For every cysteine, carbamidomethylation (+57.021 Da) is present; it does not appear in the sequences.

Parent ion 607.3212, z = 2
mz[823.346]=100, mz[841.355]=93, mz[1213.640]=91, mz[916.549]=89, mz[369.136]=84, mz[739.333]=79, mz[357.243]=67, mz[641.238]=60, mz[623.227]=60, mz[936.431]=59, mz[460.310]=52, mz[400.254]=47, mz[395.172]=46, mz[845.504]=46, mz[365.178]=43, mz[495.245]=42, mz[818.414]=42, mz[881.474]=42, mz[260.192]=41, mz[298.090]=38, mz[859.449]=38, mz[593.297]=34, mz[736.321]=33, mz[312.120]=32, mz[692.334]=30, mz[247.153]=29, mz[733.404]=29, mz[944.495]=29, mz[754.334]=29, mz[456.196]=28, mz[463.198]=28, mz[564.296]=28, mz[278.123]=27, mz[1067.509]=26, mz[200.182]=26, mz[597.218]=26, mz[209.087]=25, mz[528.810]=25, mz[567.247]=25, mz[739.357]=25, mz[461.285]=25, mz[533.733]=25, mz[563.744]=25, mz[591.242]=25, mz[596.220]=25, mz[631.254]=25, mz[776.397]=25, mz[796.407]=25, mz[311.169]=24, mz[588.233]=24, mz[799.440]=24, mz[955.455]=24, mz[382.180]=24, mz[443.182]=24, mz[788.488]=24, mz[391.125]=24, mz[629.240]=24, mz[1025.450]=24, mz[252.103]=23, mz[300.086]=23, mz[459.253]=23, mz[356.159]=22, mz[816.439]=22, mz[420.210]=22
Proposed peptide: CHAGQSISLIK
Match probability: 0.99
Lower-ranked matches: none in contention
Formula: C51H88N16O16S | Theoretical neutral mass: 1212.6285 Da | Explained intensity: 36% | Precursor neutral mass: 1212.628 Da | Order not fixed by the main ion series: C1-H2, Q5-S6, L9-K11
Explained peaks: 312.12 -> b6-H2O²⁺ | 369.14 -> b3 | 460.31 -> y4 | 623.23 -> b6-H2O | 641.24 -> b6 | 736.32 -> b7-H2O | 754.33 -> b7 | 788.49 -> y7 | 823.35 -> b8-H2O | 841.36 -> b8 | 845.50 -> y8 | 916.55 -> y9 | 936.43 -> b9-H2O | 1213.64 -> p

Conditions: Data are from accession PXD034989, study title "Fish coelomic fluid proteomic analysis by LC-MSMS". Proteins were digested with trypsin. The experiment used timsTOF Pro as its mass spectrometer.